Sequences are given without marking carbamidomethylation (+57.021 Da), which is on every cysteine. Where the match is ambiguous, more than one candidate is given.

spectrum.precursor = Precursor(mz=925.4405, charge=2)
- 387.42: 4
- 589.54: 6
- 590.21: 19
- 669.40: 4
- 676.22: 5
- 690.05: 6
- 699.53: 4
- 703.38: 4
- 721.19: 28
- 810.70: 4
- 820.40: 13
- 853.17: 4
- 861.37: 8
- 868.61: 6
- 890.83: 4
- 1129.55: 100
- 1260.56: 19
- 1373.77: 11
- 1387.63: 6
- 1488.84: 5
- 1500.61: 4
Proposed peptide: MVMDLMPVIVEEDSNK 99%
Elemental formula: C78H132N18O27S3
Calculated monoisotopic mass: 1848.8671 Da
Bonds covered: 7 of 15
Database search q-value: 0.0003
Observed mass: 1848.866 Da
Order not fixed by the main ion series: M1-V2, P7-I9, V10-E12, D13-K16
Assigned peaks:
- 820.40: y(7)+
- 1129.55: y(10)+
- 1260.56: y(11)+
- 1373.77: y(12)+
- 1488.84: y(13)+
- 810.70: y(14)++
- 590.21: b(5)+
- 1387.63: b(12)+
- 721.19: y(6)+ or b(6)+

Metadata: Derived from Oryza sativa. Sample details: material: undifferentiated cultured cells; extract: tryptic digest. The peptides result from digestion with trypsin. These spectra were measured on LTQ Orbitrap. Fragment masses are of low resolution, good to about 0.5 m/z.